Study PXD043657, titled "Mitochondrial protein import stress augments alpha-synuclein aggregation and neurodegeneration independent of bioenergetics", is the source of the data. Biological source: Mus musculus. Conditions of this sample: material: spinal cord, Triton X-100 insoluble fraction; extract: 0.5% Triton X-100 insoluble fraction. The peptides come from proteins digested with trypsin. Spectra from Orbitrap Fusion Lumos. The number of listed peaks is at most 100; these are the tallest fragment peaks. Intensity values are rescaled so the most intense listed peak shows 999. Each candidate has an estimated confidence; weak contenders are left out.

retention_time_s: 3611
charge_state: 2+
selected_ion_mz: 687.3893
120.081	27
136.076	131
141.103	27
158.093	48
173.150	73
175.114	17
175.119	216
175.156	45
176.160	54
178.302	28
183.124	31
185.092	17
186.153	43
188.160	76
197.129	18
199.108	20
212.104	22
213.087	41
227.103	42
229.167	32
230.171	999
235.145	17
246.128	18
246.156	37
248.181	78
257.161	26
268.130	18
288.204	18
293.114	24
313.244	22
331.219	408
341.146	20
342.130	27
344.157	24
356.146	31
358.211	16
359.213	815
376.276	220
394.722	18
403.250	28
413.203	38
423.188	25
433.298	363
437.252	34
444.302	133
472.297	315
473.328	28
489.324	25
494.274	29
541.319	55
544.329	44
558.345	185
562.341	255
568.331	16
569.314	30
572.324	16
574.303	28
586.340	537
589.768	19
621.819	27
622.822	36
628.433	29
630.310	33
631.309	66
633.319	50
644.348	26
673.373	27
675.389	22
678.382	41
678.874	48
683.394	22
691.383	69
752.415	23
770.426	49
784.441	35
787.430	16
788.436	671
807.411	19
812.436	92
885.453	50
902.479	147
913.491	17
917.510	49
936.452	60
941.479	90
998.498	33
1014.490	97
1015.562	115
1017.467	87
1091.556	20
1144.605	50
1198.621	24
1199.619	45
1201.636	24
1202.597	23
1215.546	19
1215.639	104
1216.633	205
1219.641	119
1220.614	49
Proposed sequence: (+229.16)-ELNPEEGK(+229.16)
Match confidence: confident
Modified residues: a TMT 6/10/11-plex tag on the N-terminus and a TMT 6/10/11-plex tag on K8
Elemental formula: C54[13C]8H102N12[15N]2O20
Calculated mass: 1372.7604 Da
Precursor error: +2.7 ppm
Protein match: Microtubule-actin cross-linking factor 1, isoforms 6/7 (Macf1, Q69ZZ9)
Residues: 1771-1778
Species: Mus musculus
Precursor neutral mass: 1372.764 Da
Residues whose order the peaks leave open: none
Interpreted peaks: 199.11 int PE-CO, 212.10 int NP, 227.10 int PE, 230.17 cleaved tag, 331.22 a1, 341.15 int NPE, 356.15 int PEE, 359.21 b1, 376.28 y1, 394.72 y5(2+), 433.30 y2, 444.30 a2, 472.30 b2, 544.33 y3-H2O, 558.35 a3, 562.34 y3, 568.33 b3-H2O, 569.31 b3-NH3, 586.34 b3, 673.37 y4-H2O, 678.38 prec-H2O(2+), 678.87 prec-NH3(2+), 683.39 b4, 691.38 y4, 770.43 y5-H2O, 784.44 a5, 788.44 y5, 812.44 b5, 885.45 y6-NH3, 902.48 y6, 941.48 b6, 998.50 b7, 1015.56 y7